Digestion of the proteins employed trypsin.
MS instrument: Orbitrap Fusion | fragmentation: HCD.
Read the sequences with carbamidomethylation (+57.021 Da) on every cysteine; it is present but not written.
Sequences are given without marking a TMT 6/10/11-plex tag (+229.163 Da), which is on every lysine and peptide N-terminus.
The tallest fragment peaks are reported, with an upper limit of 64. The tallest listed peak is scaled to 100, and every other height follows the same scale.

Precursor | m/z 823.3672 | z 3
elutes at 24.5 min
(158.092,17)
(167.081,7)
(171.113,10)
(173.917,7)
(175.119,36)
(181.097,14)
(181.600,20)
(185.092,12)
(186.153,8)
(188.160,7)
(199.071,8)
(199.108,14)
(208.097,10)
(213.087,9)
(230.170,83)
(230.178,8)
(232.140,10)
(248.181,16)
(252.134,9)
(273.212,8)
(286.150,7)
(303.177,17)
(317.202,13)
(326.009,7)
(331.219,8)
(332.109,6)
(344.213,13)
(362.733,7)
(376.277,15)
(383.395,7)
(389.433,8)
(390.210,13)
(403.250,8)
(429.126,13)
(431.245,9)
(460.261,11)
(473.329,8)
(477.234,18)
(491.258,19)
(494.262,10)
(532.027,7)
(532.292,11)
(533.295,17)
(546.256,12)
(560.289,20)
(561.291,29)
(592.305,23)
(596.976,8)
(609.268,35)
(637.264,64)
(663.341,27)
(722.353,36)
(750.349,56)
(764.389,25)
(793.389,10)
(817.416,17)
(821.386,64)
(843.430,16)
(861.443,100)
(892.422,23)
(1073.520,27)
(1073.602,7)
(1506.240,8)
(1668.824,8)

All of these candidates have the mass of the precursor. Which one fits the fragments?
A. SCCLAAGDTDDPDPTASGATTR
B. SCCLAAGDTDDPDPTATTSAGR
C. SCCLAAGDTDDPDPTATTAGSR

B, which is SCCLAAGDTDDPDPTATTSAGR. The b and y ions that match come to 12 for A, 16 for B and 14 for C.

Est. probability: 99%
Ions assigned: 158.092 [y1-17] | 171.113 [int PT-28] | 175.119 [y1] | 181.097 [int PT-18] | 185.092 [int DP-28] | 199.108 [int PT] | 213.087 [int DP] | 230.170 [whole tag] | 232.140 [y2] | 286.150 [y3-17] | 303.177 [y3] | 317.202 [b1] | 332.109 [int DTD] | 390.210 [y4] | 477.234 [b2] | 491.258 [y5] | 592.305 [y6] | 609.268 [a3] | 637.264 [b3] | 663.341 [y7] | 722.353 [a4] | 750.349 [b4] | 764.389 [y8] | 793.389 [a5] | 821.386 [b5] | 843.430 [y9-18] | 861.443 [y9] | 892.422 [b6] | 1073.520 [y11]